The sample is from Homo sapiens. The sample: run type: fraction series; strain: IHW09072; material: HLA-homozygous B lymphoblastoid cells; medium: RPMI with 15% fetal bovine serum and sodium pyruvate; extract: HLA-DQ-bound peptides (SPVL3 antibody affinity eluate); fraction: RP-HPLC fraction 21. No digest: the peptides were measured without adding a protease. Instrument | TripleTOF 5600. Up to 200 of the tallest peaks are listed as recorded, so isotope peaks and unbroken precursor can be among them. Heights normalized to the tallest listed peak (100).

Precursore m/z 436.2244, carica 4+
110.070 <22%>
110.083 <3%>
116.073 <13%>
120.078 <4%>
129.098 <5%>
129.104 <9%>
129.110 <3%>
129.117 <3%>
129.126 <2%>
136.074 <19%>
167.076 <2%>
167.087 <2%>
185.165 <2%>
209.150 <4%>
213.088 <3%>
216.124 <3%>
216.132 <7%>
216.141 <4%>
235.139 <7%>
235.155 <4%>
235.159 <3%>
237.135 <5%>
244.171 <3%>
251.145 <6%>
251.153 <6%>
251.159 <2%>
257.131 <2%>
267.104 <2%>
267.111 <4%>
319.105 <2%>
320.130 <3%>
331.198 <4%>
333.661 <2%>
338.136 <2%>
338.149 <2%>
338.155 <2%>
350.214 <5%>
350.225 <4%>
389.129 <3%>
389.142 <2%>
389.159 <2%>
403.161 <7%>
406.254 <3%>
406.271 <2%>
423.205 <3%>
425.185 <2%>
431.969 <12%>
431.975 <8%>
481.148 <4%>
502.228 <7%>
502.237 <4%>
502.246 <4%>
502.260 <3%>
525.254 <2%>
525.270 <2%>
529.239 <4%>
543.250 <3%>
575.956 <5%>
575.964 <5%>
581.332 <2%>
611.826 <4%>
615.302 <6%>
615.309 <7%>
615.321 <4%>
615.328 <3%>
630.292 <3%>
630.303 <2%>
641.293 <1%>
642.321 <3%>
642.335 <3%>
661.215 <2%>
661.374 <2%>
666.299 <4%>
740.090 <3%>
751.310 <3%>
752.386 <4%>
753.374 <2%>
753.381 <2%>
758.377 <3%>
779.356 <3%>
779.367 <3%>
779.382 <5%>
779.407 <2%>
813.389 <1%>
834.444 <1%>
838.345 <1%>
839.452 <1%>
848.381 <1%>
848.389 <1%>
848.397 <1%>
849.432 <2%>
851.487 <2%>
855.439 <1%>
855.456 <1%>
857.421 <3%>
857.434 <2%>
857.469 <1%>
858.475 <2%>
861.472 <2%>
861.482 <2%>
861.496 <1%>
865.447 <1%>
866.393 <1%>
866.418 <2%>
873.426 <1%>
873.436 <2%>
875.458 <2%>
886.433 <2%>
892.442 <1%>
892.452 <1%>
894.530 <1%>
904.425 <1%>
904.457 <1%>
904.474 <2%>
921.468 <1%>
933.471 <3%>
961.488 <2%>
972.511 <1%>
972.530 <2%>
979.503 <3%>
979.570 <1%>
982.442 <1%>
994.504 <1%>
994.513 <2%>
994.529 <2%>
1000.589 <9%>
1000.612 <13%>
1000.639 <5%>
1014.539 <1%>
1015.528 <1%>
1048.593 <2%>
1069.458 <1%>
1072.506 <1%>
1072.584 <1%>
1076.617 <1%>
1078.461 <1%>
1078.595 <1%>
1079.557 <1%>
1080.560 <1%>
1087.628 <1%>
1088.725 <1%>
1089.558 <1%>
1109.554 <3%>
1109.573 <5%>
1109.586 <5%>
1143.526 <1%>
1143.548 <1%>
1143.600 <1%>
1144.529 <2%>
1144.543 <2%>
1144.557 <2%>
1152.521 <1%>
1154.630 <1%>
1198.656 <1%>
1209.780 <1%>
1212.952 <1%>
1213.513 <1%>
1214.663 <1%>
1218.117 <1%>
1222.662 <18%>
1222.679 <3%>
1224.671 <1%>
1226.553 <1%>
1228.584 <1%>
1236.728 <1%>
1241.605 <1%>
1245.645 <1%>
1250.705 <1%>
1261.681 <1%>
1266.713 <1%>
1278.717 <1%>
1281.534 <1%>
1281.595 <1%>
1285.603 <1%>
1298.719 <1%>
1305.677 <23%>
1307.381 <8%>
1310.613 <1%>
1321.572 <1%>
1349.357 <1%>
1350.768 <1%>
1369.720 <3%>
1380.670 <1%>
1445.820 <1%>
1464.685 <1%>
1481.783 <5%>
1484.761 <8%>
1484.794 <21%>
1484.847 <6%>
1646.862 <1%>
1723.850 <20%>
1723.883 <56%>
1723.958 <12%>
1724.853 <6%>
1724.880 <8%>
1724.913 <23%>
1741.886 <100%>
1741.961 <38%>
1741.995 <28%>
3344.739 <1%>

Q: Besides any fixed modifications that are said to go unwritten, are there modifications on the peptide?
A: No reportable modification.

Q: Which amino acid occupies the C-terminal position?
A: The residue is proline (P).

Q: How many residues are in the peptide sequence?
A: Peptide length = 14 residues.

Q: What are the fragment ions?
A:
331.198,y3
581.332,y5
873.436,y7
972.530,y8
1109.573,y9
1222.662,y10
611.826,y10²⁺
661.374,y11²⁺
1484.794,y12
855.439,y7-H2O
403.161,b3-H2O
502.228,b4-H2O
615.309,b5-H2O
752.386,b6-H2O
1143.548,b9-H2O
1144.529,b9-NH3
1281.595,b10-NH3
641.293,b10-NH3²⁺
431.969,precursor-NH3⁴⁺
1741.886,precursor
110.070,imm(H)
136.074,imm(Y)
1144.543,b9-H2O+i

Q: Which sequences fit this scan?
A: QEYVLHVYEHLSKP [0.99]